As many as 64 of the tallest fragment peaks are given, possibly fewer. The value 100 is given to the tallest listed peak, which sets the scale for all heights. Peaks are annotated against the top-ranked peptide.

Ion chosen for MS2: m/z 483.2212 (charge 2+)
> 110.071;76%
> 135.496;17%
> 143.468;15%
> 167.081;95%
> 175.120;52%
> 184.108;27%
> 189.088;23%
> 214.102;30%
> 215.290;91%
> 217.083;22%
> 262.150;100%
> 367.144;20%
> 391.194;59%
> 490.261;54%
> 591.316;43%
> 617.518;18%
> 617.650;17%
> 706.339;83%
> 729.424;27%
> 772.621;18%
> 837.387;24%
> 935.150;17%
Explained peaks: 175.12 [y1]; 189.09 [internal-DT-CO]; 217.08 [internal-DT]; 262.15 [y2]; 391.19 [y3]; 490.26 [y4]; 591.32 [y5]; 706.34 [y6]; 837.39 [y7]
Assignment: QMDTVESR
Confidence in the match: secure
Alternative assignments: nothing close
PTMs: none
Molecular formula: C37H64N12O16S
Calculated monoisotopic mass: 964.4284 Da
Share of listed intensity explained: 50%
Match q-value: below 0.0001
Organism: Mycobacterium tuberculosis

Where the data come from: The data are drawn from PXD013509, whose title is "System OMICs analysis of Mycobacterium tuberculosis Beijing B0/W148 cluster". Organism: Mycobacterium tuberculosis. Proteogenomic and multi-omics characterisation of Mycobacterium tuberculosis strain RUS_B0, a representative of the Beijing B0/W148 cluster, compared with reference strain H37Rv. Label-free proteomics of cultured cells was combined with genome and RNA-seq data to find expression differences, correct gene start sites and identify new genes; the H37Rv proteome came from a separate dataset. Conditions of this sample: material: cells; medium: Middlebrook 7H9 with OADC; extract: whole-cell lysate, in-gel trypsin digest. Enzyme: trypsin. Instrument for these spectra: Q Exactive.